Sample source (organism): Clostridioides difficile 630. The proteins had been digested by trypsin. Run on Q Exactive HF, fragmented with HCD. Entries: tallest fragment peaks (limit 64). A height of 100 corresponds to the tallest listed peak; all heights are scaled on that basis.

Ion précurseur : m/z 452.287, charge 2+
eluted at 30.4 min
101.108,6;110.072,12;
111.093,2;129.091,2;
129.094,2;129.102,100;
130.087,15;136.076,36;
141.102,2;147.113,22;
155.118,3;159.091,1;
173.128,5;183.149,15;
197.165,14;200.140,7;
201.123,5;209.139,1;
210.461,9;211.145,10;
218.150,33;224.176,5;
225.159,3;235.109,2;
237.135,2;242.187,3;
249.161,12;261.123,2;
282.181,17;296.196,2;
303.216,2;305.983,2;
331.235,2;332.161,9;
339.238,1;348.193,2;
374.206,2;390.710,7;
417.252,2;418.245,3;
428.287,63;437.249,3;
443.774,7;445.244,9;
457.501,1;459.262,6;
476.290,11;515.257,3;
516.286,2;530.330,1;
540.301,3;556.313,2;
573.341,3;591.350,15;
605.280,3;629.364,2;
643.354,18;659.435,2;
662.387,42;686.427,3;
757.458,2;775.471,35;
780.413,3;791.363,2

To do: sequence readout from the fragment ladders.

The precursor has m/z 452.287 and charge 2+, which gives a neutral mass of 902.559 Da.

For the y series, read from the C-terminus and start from water plus a proton (19.018):
y1 147.113: +128.095 = K
y2 218.150: +71.037 = A
y3 331.235: +113.085 = L/I
y4 428.287: +97.052 = P
y5 591.350: +163.063 = Y
y6 662.387: +71.037 = A
y7 775.471: +113.084 = L/I
Final y -> MH+: 128.10 = K

b series from the N-terminal end, starting value H+ (1.007):
b2 242.187: +241.180 = a gap that fits K + L/I (order open)
b4 476.290: +234.103 = a gap that fits A + Y, or F + S, or H + P (order open)
b5 573.341: +97.051 = P
b6 686.427: +113.086 = L/I
b7 757.458: +71.031 = A
Step from the last b ion to MH+ less water: 128.10 = K

The matching peptide is KLAYPIAK; 902.559 Da is its calculated mass. Telling L from I takes more than these masses.

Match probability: 99%
Peak identities: y1+ 147.113, y2+ 218.150, y3+ 331.235, y4+ 428.287, y5+ 591.350, y6+ 662.387, y7+ 775.471, b2+ 242.187, b4+ 476.290, b5+ 573.341, b6+ 686.427, b7+ 757.458, y1-H2O+ 129.102, y1-NH3+ 130.087, y2-H2O+ 200.140, y2-NH3+ 201.123, b2-H2O+ 224.176, b2-NH3+ 225.159, b3-NH3+ 296.196, b4-NH3+ 459.262, b5-NH3+ 556.313, a1+ 101.108, precursor-NH3++ 443.774, internal-PI-CO 183.149, internal-PI 211.145, internal-AY 235.109, internal-YP 261.123, internal-PIA 282.181, internal-AYP 332.161, internal-LAY 348.193, internal-YPI 374.206, internal-LAYP 445.244, immonium Y 136.076